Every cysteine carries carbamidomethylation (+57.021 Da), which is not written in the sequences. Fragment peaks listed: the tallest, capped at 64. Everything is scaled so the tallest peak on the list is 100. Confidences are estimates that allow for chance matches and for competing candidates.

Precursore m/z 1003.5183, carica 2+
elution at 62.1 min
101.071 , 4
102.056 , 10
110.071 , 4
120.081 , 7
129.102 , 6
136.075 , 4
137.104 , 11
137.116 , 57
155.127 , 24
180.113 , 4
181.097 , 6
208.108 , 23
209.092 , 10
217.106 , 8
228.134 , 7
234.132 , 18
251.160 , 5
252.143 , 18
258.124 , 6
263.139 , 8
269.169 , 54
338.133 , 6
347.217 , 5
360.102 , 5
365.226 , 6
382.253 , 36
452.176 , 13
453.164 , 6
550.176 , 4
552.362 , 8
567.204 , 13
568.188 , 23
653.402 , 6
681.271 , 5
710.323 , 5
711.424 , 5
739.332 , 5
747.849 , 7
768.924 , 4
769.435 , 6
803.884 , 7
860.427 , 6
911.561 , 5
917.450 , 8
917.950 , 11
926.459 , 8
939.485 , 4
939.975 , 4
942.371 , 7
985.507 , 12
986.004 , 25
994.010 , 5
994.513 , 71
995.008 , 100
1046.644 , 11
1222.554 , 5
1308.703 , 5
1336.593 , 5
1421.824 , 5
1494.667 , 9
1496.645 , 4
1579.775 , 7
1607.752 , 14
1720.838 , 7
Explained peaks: 995.008 is precursor-NH3++; 994.513 is precursor-H2O++; 137.116 is y1-H2O; 269.169 is y2; 382.253 is y3; 155.127 is y1; 208.108 is b2-H2O; 568.188 is b5-NH3; 252.143 is y2-NH3; 1607.752 is b14-NH3; 452.176 is b4-H2O; 567.204 is b5-H2O; 1046.644 is y9; 917.950 is b16-NH3++; 102.056 is immonium E; 209.092 is b2-NH3; 1494.667 is b13-NH3; 917.450 is b16-H2O++; 552.362 is y5; 926.459 is b16++; 1720.838 is b15-NH3; 120.081 is immonium F; 747.849 is b13-NH3++; 228.134 is internal-LN; 942.371 is b8-H2O; 803.884 is b14-H2O++; 653.402 is y6; 860.427 is b15-H2O++; 453.164 is b4-NH3; 338.133 is b3-NH3; 365.226 is y3-NH3; 711.424 is y12++; 1336.593 is b11-NH3; 1421.824 is y12; 1222.554 is b10-NH3; 681.271 is b6-NH3; 251.160 is y2-H2O; 360.102 is internal-EDD; 768.924 is y13++; 101.071 is a1; 939.485 is y16++
Sequence: QPEDDLFDR(+10.01)LNTGILNK(+8.01)
Posterior probability: 99%
Runners-up: none close
PTMs: a heavy SILAC label on R9 and a heavy SILAC label on K17
Calculated monoisotopic mass: 2005.0235 Da
Precursor mass error: -0.7 ppm
Cleavages seen: 9 of 16
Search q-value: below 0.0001
Organism: Homo sapiens
Precursor neutral mass: 2005.022 Da
Stretches of unproven order: P2-D4, L6-D8, R9-N11, G13-I14

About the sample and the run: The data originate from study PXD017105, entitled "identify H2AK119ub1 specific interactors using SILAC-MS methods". Taxon: Homo sapiens. Proteins were digested with trypsin. Measured on Q Exactive (HCD).